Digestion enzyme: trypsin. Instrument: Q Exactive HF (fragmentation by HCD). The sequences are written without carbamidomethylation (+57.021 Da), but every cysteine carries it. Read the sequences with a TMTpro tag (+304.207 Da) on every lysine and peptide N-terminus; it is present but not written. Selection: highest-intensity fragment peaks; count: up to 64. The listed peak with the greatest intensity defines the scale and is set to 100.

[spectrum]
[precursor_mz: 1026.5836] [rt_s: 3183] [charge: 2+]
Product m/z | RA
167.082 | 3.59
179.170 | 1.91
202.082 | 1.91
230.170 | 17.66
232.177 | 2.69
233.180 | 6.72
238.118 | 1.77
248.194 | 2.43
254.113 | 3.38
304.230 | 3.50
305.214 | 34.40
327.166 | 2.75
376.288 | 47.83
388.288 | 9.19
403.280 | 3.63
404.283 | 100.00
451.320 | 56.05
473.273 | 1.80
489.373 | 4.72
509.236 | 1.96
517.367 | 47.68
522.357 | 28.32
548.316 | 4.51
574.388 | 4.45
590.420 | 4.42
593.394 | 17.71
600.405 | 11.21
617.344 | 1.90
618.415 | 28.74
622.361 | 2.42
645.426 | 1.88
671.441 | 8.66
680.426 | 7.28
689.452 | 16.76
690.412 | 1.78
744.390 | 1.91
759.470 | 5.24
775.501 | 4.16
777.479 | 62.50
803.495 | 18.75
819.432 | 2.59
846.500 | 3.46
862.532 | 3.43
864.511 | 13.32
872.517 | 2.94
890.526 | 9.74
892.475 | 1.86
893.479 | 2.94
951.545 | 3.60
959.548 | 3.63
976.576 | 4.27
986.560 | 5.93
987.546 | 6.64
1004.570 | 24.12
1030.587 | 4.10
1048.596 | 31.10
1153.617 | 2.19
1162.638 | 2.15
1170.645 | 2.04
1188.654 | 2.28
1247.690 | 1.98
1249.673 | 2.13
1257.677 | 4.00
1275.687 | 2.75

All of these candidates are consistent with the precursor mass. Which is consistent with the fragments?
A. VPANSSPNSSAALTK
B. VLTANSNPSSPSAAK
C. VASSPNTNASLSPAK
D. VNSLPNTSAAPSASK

Answer: B

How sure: almost certain
Fragment ions:
y1 451.320
y2 522.357
y3 593.394
y4 680.426
y5 777.479
y6 864.511
y7 951.545
y8 1048.596
y9 1162.638
y10 1249.673
b1 404.283
b2 517.367
b3 618.415
b4 689.452
b5 803.495
b6 890.526
b7 1004.570
b9 1188.654
b10 1275.687
y5-H2O 759.470
y6-H2O 846.500
y8-H2O 1030.587
b3-H2O 600.405
b4-H2O 671.441
b6-H2O 872.517
b7-H2O 986.560
b7-NH3 987.546
b9-H2O 1170.645
b10-H2O 1257.677
a1 376.288
a2 489.373
a3 590.420
a5 775.501
a6 862.532
a7 976.576
a10 1247.690
internal NS 202.082
internal PSAA 327.166
intact tag 305.214